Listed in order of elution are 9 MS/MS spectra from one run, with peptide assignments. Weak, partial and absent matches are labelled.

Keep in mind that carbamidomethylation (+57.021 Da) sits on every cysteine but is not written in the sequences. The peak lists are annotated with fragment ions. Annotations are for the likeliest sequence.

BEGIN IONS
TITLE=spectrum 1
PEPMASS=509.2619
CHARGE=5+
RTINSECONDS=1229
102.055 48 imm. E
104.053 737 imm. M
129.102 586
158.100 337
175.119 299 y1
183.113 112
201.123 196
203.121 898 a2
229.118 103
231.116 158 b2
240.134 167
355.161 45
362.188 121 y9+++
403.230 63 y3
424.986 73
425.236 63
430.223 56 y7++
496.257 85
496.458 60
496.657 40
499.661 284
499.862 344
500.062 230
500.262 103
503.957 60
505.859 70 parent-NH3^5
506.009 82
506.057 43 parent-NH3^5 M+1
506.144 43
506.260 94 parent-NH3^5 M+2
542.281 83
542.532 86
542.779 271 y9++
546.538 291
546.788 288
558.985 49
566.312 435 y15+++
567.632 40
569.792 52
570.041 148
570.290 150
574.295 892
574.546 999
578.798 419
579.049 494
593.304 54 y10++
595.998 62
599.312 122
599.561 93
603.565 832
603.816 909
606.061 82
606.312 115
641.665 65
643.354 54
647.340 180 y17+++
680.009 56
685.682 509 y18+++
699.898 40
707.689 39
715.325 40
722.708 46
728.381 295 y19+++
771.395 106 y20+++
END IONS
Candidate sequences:
1. MVEKDQDGGRKLTPQGQRDLDR | 0.90
Calculated monoisotopic mass: 2541.2718 Da

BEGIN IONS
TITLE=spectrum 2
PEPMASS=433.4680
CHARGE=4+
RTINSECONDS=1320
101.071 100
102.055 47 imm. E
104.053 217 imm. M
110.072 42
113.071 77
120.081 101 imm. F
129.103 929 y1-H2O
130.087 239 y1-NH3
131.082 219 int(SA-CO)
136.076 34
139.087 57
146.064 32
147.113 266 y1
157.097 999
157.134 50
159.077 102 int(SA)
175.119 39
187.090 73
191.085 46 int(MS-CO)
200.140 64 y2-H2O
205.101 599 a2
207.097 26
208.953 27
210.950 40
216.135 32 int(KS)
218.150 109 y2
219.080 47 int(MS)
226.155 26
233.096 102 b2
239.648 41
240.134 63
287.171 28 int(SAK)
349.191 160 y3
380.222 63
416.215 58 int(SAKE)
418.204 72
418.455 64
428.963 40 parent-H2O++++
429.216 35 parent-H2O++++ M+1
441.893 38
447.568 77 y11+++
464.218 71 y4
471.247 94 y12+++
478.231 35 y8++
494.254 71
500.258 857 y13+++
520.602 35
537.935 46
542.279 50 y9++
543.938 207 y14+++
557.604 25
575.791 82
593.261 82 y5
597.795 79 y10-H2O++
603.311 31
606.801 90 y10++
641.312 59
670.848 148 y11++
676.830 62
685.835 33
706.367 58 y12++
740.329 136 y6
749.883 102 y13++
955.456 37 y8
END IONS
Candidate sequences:
1. TMSAKEKSKFEDMAK | 0.99
Calculated monoisotopic mass: 1729.8379 Da

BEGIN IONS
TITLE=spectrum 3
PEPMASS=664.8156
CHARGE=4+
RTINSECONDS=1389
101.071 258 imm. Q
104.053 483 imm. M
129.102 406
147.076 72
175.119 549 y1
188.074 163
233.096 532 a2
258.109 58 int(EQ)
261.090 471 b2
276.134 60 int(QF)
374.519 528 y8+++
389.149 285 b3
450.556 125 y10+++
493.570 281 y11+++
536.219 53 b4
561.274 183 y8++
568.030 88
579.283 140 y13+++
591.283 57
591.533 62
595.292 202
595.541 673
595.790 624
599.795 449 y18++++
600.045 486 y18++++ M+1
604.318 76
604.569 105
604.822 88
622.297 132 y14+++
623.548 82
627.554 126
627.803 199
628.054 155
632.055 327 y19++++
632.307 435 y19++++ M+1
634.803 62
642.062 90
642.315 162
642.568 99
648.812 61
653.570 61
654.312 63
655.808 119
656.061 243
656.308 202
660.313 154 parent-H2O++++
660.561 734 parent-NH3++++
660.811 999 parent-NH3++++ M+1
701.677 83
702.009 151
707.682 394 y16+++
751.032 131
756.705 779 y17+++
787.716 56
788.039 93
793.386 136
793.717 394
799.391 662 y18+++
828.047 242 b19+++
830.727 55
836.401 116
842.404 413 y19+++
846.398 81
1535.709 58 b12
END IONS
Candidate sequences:
1. MEQFQKEKEELDRGCRECKR | 0.99
Calculated monoisotopic mass: 2655.2316 Da

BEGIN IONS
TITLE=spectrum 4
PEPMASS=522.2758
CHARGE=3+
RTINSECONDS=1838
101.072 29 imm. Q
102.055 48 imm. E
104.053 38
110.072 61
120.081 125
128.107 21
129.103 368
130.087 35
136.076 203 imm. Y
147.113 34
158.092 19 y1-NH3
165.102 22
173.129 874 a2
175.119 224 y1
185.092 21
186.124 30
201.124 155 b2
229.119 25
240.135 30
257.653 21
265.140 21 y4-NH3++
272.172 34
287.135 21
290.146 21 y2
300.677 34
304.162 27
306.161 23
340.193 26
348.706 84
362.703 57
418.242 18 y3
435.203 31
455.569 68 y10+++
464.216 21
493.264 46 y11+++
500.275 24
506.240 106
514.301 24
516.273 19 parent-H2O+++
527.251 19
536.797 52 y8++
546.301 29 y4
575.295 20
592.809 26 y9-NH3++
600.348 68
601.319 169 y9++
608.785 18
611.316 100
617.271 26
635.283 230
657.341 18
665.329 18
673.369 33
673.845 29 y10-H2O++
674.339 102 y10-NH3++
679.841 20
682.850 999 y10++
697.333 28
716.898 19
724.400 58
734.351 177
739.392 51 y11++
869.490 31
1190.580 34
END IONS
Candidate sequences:
1. SLYERLQEQKDR | 0.99
Calculated monoisotopic mass: 1563.8005 Da

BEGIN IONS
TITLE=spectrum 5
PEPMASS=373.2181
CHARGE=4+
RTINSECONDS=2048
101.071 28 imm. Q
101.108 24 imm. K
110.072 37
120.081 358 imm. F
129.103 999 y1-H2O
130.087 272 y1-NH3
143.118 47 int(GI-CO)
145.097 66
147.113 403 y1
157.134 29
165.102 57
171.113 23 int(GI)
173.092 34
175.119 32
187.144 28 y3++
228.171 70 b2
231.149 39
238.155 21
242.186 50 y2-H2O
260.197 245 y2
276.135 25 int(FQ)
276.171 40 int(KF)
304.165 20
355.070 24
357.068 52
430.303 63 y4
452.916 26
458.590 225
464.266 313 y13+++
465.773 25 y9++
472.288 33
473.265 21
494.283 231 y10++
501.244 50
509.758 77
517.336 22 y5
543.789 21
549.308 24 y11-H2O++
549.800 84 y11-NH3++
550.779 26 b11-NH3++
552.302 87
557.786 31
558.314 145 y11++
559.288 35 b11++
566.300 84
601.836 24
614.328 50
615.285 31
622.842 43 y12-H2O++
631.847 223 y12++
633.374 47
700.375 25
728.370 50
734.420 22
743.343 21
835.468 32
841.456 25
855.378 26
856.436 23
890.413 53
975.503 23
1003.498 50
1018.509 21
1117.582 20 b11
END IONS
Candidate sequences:
1. VKFQGGREASGILK | 0.99
Calculated monoisotopic mass: 1488.8413 Da

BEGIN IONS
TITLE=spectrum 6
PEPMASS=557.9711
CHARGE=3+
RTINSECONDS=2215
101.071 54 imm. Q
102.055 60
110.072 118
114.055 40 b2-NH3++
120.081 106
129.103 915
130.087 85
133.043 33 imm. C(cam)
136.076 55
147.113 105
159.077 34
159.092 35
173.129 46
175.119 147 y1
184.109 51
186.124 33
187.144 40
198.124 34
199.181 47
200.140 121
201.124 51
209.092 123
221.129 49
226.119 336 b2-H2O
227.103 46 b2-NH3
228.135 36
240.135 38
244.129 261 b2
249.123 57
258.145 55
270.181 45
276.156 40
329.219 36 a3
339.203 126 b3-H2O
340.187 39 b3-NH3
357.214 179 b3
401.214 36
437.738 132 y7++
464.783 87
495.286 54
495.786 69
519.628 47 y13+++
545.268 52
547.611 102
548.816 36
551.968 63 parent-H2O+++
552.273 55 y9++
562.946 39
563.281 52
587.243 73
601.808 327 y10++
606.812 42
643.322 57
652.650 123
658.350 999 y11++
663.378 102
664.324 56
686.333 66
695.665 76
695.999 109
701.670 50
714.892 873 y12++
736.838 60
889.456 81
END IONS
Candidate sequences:
1. DKIIVNDRQLACAR | 0.90
Calculated monoisotopic mass: 1670.8886 Da

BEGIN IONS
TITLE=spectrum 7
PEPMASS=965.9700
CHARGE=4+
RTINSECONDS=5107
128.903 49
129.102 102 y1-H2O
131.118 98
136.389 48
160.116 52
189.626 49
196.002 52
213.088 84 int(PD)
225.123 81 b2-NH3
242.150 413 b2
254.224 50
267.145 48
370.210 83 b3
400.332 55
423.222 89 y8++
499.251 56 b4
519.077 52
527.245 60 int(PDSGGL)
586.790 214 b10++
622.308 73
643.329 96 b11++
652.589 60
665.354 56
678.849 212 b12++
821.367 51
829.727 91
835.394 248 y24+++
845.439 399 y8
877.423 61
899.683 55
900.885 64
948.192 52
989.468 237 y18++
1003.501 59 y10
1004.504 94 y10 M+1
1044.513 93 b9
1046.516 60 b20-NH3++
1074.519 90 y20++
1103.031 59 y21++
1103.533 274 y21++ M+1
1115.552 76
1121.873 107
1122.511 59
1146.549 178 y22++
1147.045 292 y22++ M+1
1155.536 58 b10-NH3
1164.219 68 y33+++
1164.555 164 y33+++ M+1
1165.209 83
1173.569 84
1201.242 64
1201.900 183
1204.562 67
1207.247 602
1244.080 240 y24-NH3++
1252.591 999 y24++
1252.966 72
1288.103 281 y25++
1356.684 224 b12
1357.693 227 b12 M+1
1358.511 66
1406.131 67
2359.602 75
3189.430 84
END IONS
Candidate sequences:
1. IQQESGCKIQIAPDSGGLPERSCMLTGTPESVQSAK as its M+1 isotope | 0.90
Calculated monoisotopic mass: 3858.8550 Da

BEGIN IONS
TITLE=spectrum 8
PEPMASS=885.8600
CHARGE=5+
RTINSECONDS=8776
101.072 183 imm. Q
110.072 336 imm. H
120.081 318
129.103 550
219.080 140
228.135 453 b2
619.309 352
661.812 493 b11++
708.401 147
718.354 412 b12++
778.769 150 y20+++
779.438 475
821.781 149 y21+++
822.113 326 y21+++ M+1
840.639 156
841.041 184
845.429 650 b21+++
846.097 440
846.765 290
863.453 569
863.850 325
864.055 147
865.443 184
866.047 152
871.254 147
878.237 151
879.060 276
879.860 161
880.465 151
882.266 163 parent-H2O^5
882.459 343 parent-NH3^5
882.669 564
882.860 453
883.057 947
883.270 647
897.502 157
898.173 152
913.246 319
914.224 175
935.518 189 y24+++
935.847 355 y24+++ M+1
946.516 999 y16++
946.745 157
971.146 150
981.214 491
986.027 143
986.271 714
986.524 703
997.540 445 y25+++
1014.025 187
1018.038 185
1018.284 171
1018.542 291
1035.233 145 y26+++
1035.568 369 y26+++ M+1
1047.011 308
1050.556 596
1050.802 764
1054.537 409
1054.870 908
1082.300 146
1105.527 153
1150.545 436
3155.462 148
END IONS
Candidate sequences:
1. LNEQYEHASIHLWDLLEGKEKPVCGTTYKVLKEIVER | 0.60
2. another sequence or form | 0.40

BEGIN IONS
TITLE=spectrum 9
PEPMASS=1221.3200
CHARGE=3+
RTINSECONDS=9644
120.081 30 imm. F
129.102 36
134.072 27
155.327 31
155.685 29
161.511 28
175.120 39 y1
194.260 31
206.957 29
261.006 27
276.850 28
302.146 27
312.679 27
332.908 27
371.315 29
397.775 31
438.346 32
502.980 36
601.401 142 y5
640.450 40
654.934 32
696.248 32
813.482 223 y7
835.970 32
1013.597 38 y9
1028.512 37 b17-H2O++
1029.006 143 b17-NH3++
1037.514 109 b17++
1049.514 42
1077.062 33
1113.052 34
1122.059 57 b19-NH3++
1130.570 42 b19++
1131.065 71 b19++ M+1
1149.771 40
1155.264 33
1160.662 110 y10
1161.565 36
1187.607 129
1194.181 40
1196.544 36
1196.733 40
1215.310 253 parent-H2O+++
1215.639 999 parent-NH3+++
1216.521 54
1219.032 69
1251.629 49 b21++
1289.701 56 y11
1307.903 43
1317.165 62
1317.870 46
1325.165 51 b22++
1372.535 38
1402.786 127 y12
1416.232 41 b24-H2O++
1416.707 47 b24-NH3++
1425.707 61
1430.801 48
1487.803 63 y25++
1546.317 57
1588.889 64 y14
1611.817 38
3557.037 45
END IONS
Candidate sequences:
1. QAEMLDDLMEKRKEKLDSVIEFSIPDSLLIR | 0.90
Calculated monoisotopic mass: 3660.9107 Da

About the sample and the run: Source organism: Homo sapiens. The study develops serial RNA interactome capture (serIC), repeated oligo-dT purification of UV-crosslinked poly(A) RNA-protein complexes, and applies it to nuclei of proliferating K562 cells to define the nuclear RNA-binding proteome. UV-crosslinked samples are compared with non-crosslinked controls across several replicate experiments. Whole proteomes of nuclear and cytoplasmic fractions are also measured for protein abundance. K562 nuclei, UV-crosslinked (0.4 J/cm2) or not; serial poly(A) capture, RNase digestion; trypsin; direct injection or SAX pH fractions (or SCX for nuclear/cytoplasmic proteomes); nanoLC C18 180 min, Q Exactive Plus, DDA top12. The sample: strain: K562; material: cytoplasmic fraction; extract: total protein; method: nanoLC-MS/MS Q Exactive Plus, data-dependent; fraction: unfractionated. The sample was digested using trypsin. How were the ions fragmented? By HCD.